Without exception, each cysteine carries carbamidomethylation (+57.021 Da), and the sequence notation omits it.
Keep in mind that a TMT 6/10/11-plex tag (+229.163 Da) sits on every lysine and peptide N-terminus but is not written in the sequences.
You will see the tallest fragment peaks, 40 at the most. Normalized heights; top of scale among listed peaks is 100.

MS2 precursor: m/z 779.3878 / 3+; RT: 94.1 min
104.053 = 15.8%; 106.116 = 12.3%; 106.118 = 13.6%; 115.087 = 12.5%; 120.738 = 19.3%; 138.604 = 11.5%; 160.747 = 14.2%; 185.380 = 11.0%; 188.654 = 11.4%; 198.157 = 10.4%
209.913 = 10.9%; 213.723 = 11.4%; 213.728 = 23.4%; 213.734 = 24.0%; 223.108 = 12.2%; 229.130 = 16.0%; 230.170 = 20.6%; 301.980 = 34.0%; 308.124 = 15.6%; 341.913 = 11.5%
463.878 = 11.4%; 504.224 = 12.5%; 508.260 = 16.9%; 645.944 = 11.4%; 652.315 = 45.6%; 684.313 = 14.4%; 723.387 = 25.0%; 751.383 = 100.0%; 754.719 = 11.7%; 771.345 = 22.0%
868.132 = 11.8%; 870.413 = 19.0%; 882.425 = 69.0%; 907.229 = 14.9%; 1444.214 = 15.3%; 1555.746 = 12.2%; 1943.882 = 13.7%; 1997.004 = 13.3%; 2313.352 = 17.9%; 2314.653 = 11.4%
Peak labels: 751.383 b5; 882.425 b6; 652.315 b4; 723.387 a5; 771.345 y7; 230.170 intact tag; 870.413 y8; 508.260 b2; 229.130 y2-NH3; 104.053 immonium M; 308.124 internal-SYG; 684.313 y6; 504.224 y5-NH3
Plausible peptides:
* YDSGVMLAADTLVSYGSMAR: 90%
Modifications: only the fixed ones | Chemical formula: C98[13C]4H163N24[15N]O33S2 | Mass error: +1.1 ppm | Explained intensity: 50% | Protein: Proteasome subunit beta type-4 (Prosbeta7, Q9VNA5) | Position in protein: 65-84 | Neutral mass: 2335.142 Da | Order taken from the database: Y1-D2, S3-G4, L7-L12, Y15-R20

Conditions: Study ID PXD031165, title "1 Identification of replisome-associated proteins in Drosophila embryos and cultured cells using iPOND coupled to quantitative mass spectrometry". This sample is of Drosophila melanogaster origin. Sample details: material: whole embryos; time: 3-5 h after egg laying (post-MZT); extract: iPOND streptavidin pull-down of EdU-labelled nascent chromatin; multiplexed conditions: EdU pulse and thymidine chase replicates. Protease: trypsin. Tandem mass spectra were obtained by HCD.